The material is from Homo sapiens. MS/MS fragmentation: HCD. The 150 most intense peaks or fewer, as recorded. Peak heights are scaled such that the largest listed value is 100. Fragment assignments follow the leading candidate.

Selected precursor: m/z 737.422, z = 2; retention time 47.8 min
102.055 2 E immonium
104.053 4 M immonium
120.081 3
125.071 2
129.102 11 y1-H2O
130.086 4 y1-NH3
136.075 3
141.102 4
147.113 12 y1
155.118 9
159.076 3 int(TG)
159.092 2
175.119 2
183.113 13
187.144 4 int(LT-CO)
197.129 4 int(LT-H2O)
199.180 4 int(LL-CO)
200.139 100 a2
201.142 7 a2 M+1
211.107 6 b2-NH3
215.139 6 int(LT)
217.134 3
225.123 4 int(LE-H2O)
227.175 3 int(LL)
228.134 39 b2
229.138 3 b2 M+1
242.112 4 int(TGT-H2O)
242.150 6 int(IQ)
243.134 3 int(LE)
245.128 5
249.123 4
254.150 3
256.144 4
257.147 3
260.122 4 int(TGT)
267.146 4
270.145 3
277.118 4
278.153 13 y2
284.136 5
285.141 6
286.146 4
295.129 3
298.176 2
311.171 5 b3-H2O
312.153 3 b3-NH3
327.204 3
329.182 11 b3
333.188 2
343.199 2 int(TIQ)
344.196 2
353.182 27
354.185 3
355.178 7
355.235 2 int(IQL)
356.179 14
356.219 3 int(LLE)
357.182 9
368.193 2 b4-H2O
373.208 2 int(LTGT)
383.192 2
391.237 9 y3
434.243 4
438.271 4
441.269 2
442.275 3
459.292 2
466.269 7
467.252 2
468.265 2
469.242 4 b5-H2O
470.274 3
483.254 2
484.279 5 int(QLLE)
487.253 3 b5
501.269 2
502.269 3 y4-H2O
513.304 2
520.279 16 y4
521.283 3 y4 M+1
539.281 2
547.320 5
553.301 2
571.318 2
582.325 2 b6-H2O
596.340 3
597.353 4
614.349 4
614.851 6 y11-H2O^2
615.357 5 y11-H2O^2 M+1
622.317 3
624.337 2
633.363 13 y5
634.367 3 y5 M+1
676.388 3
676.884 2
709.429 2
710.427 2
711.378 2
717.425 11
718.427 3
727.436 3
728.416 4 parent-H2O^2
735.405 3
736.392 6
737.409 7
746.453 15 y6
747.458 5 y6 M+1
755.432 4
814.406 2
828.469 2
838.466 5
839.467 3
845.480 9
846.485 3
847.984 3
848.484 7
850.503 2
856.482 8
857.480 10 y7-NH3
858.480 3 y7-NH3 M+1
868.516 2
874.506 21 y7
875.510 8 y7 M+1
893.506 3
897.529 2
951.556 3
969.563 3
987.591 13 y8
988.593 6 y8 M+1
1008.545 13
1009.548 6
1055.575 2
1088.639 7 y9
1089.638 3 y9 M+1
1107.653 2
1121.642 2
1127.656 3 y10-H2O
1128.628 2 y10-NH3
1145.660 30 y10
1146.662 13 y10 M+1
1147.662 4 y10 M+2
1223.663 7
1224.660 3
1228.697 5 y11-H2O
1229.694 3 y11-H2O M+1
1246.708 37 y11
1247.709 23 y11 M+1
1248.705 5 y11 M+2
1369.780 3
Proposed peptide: NLTGTIQLLEIMK (confident, 99%)
Mods: none
Elemental formula: C65H116N16O20S
Matched intensity: 61%
Bonds covered: 11 of 12
From protein: UDP-glucose 4-epimerase (GALE, Q14376)
Position in protein: 108-120